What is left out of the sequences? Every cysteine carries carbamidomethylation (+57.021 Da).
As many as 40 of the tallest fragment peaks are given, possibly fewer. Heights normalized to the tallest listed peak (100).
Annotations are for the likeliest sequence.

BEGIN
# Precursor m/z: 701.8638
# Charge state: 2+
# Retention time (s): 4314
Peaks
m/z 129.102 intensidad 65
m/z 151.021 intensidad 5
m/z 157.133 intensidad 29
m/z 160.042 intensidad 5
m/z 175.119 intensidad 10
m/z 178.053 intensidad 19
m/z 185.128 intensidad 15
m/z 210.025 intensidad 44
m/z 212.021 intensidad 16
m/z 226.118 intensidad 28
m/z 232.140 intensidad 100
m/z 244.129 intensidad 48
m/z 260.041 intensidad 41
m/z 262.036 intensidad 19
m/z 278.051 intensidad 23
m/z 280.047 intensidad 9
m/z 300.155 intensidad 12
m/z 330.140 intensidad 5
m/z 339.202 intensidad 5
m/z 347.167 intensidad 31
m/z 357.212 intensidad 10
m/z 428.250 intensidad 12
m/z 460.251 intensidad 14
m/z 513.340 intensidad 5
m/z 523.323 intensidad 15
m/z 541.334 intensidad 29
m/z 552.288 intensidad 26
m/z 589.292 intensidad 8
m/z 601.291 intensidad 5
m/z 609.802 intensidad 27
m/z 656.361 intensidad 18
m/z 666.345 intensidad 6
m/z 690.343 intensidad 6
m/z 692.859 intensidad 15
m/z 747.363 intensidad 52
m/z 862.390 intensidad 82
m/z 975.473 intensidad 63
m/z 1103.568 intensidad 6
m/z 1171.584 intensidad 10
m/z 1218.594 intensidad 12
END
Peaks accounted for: y1 175.119 | y2 232.140 | y3 347.167 | y4 460.251 | y5 589.292 | y6 690.343 | y7 747.363 | y8 862.390 | y9 975.473 | y10 1103.568 | y10 2+ 552.288 | y11 1218.594 | y11 2+ 609.802 | y12 2+ 666.345 | b2 185.128 | b3 300.155 | b4 428.250 | b5 541.334 | b6 656.361 | b11 1171.584 | y3-NH3 330.140 | y11-NH3 2+ 601.291 | b5-H2O 523.323 | a2 157.133 | a5 513.340 | prec-H2O 2+ 692.859 | int DK 244.129 | int LDK 357.212
Proposed peptides:
1. ALDKLDGTEIN[Deamidated]GR	0.99
Modified residues: deamidation on N11; Formula: C58H99N17O23; Calculated mass: 1401.7100 Da; Mass error: +2.2 ppm; Bonds covered: 12 of 12; Stretches of unproven order: none

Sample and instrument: Organisms in this study: Homo sapiens and Mus musculus. Proteins were proteolysed with trypsin. For these measurements the instrument was Q Exactive.